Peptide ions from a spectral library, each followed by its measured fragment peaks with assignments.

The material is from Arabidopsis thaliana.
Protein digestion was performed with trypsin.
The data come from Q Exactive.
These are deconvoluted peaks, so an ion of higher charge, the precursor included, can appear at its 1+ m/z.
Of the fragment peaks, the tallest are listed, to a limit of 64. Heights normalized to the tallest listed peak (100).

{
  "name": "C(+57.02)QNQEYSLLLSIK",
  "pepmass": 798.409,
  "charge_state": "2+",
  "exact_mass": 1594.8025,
  "peak_list": [[115.086, 14], [120.080, 64], [129.102, 88, "y_1-H2O+"], [130.086, 39, "y_1-NH3+"], [133.042, 75, "a_1+"], [136.075, 45, "imm. Y"], [147.112, 68, "y_1+"], [175.118, 13], [178.064, 100], [181.060, 16], [198.087, 15], [224.577, 15], [226.079, 11], [260.196, 15, "y_2+"], [272.069, 12, "b_2-NH3+"], [289.096, 62, "b_2+"], [296.199, 20], [347.229, 44, "y_3+"], [383.112, 14], [403.137, 18, "b_3+"], [460.311, 36, "y_4+"], [573.396, 42, "y_5+"], [599.577, 13], [773.519, 16, "y_7+"], [936.575, 62, "y_8+"], [959.438, 17], [1065.616, 46, "y_9+"], [1204.032, 19], [1214.697, 19], [1307.720, 69, "y_11+"]]
}
Confidence: 0.99

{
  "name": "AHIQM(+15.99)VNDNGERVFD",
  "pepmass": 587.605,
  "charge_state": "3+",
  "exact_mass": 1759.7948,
  "peak_list": [[129.102, 16], [134.045, 19, "y_1+"], [136.076, 7], [136.086, 3], [143.118, 21], [166.061, 6], [171.113, 5], [173.128, 3], [175.118, 6], [181.108, 8, "a_2+"], [192.077, 13], [201.123, 4], [209.103, 71, "b_2+"], [214.119, 3, "int VN"], [225.626, 5, "b_4++"], [230.077, 7, "int ND"], [242.149, 5, "int IQ"], [267.144, 5], [281.113, 12, "y_2+"], [294.168, 4], [322.187, 34, "b_3+"], [334.681, 9], [339.212, 3], [373.701, 4], [383.187, 4], [389.187, 5, "int IQM(+15.99)"], [450.246, 69, "b_4+"], [463.211, 3, "b_8++"], [488.255, 3, "int IQM(+15.99)V"], [505.292, 3], [533.281, 4, "b_5-CH4SO+"], [536.287, 14, "y_4+"], [554.240, 5], [559.332, 15], [563.260, 4], [597.282, 100, "b_5+"], [604.357, 27], [607.320, 3], [665.328, 11, "y_5+"], [668.357, 5, "a_6+"], [671.833, 17], [672.325, 11], [674.291, 4], [682.807, 5, "b_12-NH3++"], [696.347, 23, "b_6+"], [704.338, 3, "y_6-H2O+"], [718.343, 5], [722.347, 69, "y_6+"], [727.343, 4], [732.335, 4, "b_13-NH3++"], [785.352, 4], [801.350, 3], [802.351, 5], [818.375, 3, "y_7-H2O+"], [819.359, 7, "y_7-NH3+"], [836.389, 46, "y_7+"], [933.393, 4], [934.388, 15, "y_8-NH3+"], [951.416, 41, "y_8+"], [1030.416, 11], [1048.434, 21, "y_9-NH3+"], [1065.459, 29, "y_9+"], [1076.428, 5], [1381.642, 17]]
}
Confidence: 0.99

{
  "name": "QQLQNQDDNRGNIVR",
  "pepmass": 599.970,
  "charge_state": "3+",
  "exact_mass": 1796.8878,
  "peak_list": [[127.961, 2], [128.081, 3], [129.066, 9], [129.102, 13], [130.086, 2], [136.075, 7], [146.093, 7], [154.050, 8], [156.076, 2], [160.428, 2], [175.119, 15, "y_1+"], [181.097, 2], [197.128, 3], [211.118, 5], [218.049, 2], [223.068, 2], [223.370, 2], [235.074, 4], [239.114, 11, "b_2-H2O+"], [240.098, 17, "b_2-NH3+"], [242.150, 6, "int QL"], [243.108, 2, "int QN"], [306.164, 4], [308.160, 4], [325.187, 2], [336.156, 3], [353.183, 7, "b_3-NH3+"], [419.647, 2], [469.179, 2], [483.245, 4], [558.340, 3, "y_5+"], [572.282, 4], [582.270, 8], [588.292, 6], [593.799, 6, "y_10++"], [595.292, 3], [633.797, 2], [656.344, 4], [705.850, 7, "y_12-H2O++"], [706.343, 19, "y_12-NH3++"], [706.834, 9], [720.332, 3], [761.387, 2], [764.401, 6], [827.418, 5], [828.479, 41, "y_7+"], [921.260, 3], [943.505, 14, "y_8+"], [952.415, 6, "b_8-H2O+"], [964.486, 6], [965.471, 4], [983.503, 3], [1058.537, 13, "y_9+"], [1283.612, 7, "y_11-NH3+"], [1300.638, 50, "y_11+"], [1428.696, 29, "y_12+"], [1541.771, 42, "y_13+"], [1779.881, 100]]
}
Confidence: 0.99

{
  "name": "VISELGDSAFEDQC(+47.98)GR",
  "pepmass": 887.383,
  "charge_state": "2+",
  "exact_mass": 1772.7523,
  "peak_list": [[127.074, 2], [129.102, 6], [133.061, 3], [136.075, 8], [158.092, 3, "y_1-NH3+"], [175.119, 56, "y_1+"], [185.092, 3], [185.165, 33, "a_2+"], [189.087, 4, "int SE-CO"], [213.160, 23, "b_2+"], [216.098, 3], [217.082, 17, "int SE"], [224.208, 3], [232.140, 100, "y_2+"], [234.108, 12], [282.145, 7], [282.180, 7, "b_3-H2O+"], [286.139, 5, "int LGD"], [295.140, 5], [299.203, 3], [300.192, 3, "b_3+"], [312.153, 12, "int ISE-H2O"], [324.268, 3], [330.166, 17, "int ISE"], [339.430, 2], [344.155, 5], [362.162, 3], [381.213, 7], [383.134, 34, "y_3+"], [390.460, 3], [411.221, 9, "b_4-H2O+"], [429.233, 15, "b_4+"], [484.204, 5], [493.183, 5, "y_4-H2O+"], [494.167, 12, "y_4-NH3+"], [512.250, 8], [544.274, 23], [626.218, 13, "y_5+"], [711.345, 3], [726.419, 3], [727.333, 4], [728.336, 9], [737.250, 11, "y_6-H2O+"], [745.346, 59], [747.368, 9], [755.268, 7, "y_6+"], [755.404, 6], [816.381, 6], [825.449, 16], [902.330, 15, "y_7+"], [973.357, 4, "y_8+"], [1009.517, 6], [1027.526, 18], [1072.500, 3], [1232.453, 11, "y_11+"], [1346.518, 4], [1398.277, 3]]
}
Confidence: 0.90